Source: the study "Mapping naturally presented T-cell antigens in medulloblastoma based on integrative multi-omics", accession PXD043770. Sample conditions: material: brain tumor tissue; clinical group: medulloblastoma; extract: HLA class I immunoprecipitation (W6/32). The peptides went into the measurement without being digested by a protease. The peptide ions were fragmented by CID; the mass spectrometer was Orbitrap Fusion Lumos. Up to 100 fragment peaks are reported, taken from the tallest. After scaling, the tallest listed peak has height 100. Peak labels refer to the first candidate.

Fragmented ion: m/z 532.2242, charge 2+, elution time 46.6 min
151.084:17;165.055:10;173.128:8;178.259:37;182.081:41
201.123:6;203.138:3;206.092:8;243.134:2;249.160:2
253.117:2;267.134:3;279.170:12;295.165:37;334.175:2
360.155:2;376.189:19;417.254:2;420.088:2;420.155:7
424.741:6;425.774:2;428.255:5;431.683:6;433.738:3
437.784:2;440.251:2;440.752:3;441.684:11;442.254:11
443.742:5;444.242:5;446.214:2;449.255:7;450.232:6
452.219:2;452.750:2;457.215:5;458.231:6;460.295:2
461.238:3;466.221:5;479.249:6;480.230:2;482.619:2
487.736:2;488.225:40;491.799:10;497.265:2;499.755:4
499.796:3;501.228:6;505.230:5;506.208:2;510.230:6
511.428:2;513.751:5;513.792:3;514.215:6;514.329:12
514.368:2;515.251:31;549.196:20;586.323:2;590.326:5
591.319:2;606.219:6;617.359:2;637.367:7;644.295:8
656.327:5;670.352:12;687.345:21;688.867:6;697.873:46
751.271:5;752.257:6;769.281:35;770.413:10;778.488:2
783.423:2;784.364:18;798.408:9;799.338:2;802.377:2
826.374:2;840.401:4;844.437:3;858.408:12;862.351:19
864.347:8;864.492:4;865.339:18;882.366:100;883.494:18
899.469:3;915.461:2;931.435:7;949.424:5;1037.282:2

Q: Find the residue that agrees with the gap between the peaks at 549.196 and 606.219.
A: gap=57.023; residue=glycine (G); residue mass=57.021

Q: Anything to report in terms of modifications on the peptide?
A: Yes. The peptide carries the following: oxidation on M2.

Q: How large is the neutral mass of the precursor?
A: The expression (m/z − 1.00728) × 2 evaluates to 1062.434 Da.

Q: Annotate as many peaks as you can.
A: 182.081: y1+ +Y, 295.165: y2+ +L, 458.231: y3+ +Y, 515.251: y4+ +G, 644.295: y5+ +E, 420.155: b4+, 549.196: b5+ +E, 606.219: b6+ +G, 769.281: b7+ +Y, 882.366: b8+ +L, 751.271: b7-H2O+, 752.257: b7-NH3+, 864.347: b8-H2O+, 865.339: b8-NH3+, 334.175: int GYL

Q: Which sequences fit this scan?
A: AM(ox)NSEGYLY, probability 0.99
Probably co-isolated: AENISRVLY/2 at m/z 532.79, with 637.367: y5+, 770.413: b7+, 864.492: y7+, 883.494: b8+